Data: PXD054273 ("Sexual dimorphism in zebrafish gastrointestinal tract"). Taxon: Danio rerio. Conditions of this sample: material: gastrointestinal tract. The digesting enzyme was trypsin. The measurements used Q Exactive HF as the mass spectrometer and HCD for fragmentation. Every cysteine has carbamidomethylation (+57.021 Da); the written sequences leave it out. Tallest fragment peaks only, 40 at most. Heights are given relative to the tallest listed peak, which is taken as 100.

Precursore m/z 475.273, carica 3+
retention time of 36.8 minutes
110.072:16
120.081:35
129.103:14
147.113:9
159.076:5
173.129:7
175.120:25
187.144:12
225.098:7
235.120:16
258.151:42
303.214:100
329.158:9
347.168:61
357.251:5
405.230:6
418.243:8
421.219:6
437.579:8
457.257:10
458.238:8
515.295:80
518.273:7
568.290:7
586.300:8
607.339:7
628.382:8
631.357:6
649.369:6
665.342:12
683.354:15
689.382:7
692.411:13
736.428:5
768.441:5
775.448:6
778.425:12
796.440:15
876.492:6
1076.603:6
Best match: IPHSLTFLPDKR (confidence 0.99)
Mods: none
Intensity explained: 68%
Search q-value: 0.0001
Organism: Danio rerio
Ion assignments: y2 (303.214), y4 (515.295), y4++ (258.151), Imm-F (120.081), y1 (175.120), internal-PH (235.120), Imm-H (110.072), internal-PHSLTF (683.354), b7 (796.440), b7-H2O (778.425), y11+++ (437.579), y3 (418.243), y5 (628.382), y10++ (607.339), internal-HS (225.098), y10+++ (405.230), b6-H2O (631.357), b6 (649.369), y7 (876.492), y6 (775.448), y9 (1076.603), a7 (768.441)